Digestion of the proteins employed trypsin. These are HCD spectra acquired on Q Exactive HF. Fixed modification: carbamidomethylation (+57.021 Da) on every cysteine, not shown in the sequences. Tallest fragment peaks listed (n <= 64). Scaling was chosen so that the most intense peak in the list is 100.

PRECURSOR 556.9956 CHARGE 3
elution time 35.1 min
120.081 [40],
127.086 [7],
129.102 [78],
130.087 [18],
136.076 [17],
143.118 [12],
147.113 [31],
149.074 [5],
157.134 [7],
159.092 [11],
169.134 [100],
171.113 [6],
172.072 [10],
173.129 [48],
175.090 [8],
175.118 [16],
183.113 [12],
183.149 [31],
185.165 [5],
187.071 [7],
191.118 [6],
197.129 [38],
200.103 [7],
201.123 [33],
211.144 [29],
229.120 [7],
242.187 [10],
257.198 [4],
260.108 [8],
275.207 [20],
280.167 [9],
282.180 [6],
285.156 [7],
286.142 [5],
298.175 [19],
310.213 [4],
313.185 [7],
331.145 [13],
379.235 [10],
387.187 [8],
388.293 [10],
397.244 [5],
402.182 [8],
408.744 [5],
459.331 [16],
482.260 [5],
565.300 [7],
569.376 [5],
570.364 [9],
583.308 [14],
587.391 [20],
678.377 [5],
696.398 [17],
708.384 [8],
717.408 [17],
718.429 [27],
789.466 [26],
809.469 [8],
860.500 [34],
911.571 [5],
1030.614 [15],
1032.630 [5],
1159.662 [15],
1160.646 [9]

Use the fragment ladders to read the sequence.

For the precursor at m/z 556.9956 in charge state 3+, the neutral mass is 1667.965 Da.

y series, C-terminal residue first, counted from water plus a proton (19.018):
y1 147.113: +128.095 = K
y2 275.207: +128.094 = K
y3 388.293: +113.086 = L/I
y4 459.331: +71.038 = A
y5 587.391: +128.060 = Q
y6 718.429: +131.038 = M
y7 789.466: +71.037 = A
y8 860.500: +71.034 = A
y10 1030.614: +170.114 = possibly A + V, or G + L/I (order not shown)
y11 1159.662: +129.048 = E
Beyond the last y ion, up to the whole peptide (MH+): 509.31 = unidentified residues

Stepping through the b ions from the N-terminus, beginning from a proton (1.007):
b2 211.144: +210.137 = possibly L/I + P (order not shown)
b3 310.213: +99.069 = V
b? 696.398: +386.185 = unidentified residues
b? 809.469: +113.071 = L/I

b 310.213 plus y 1159.662 differs from the neutral mass plus two protons by 200.10 = possibly L/I + S, or T + V (order not shown)
b 696.398 plus y 1030.614 differs from the neutral mass plus two protons by 57.03 = G

Reading, N- to C-terminus: <210.137>V<200.10>EGLAAMQALKK (unresolved stretches are given as masses). Each L may be isoleucine.

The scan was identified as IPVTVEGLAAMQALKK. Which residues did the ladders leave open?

210.137 = IP (calculated 210.137)
200.10 = TV (calculated 200.116)
Whole peptide: calculated 1667.964 Da, measured 1667.965.

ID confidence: near certain, 99%
Assigned peaks:
  147.113 y1
  275.207 y2
  388.293 y3
  459.331 y4
  587.391 y5
  718.429 y6
  789.466 y7
  860.500 y8
  1030.614 y10
  1159.662 y11
  211.144 b2
  310.213 b3
  696.398 b7
  809.469 b8
  129.102 y1-18
  130.087 y1-17
  257.198 y2-18
  570.364 y5-17
  678.377 b7-18
  183.149 a2
  280.167 int PVT-18
  286.142 int VEG
  298.175 int PVT
  313.185 int QAL
  331.145 int AMQ
  387.187 int TVEG
  397.244 int PVTV
  402.182 int AAMQ
  583.308 int PVTVEG